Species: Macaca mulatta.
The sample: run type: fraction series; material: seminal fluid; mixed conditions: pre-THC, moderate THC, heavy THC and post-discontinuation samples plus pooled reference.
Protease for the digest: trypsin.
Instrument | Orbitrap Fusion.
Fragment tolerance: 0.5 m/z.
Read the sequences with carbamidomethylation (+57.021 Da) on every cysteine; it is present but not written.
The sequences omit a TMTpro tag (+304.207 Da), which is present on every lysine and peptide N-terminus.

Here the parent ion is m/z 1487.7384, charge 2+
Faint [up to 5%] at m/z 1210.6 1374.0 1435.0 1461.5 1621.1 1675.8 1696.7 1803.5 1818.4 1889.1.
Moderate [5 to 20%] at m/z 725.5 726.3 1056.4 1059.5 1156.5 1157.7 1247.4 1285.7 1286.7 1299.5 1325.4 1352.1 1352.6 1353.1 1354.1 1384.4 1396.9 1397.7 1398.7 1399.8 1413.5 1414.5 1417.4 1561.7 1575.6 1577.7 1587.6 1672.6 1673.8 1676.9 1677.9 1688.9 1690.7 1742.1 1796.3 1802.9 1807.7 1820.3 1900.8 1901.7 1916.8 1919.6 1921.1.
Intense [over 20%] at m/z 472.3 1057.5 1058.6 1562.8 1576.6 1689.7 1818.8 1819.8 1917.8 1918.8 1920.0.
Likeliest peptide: QEYSEN(deam)NENYIEVPLIFDPVTR (prob. 75%)
Measured neutral mass: 2973.462 Da
What each peak is:
| m/z | ion |
|---|---|
| 472.3 | y4 |
| 725.5 | b3 |
| 1056.4 | b6 |
| 1057.5 | y9 |
| 1058.6 | y9 isotope |
| 1156.5 | y10 |
| 1285.7 | y11 |
| 1286.7 | y11 isotope |
| 1299.5 | b8 |
| 1398.7 | y12 |
| 1399.8 | y12 isotope |
| 1413.5 | b9 |
| 1414.5 | b9 isotope |
| 1561.7 | y13 |
| 1576.6 | b10 |
| 1577.7 | b10 isotope |
| 1672.6 | b11-NH3 |
| 1675.8 | y14 |
| 1676.9 | y14 isotope |
| 1689.7 | b11 |
| 1690.7 | b11 isotope |
| 1818.8 | b12 |
| 1819.8 | b12 isotope |
| 1900.8 | b13-NH3 |
| 1901.7 | b13-NH3 isotope |
| 1917.8 | b13 |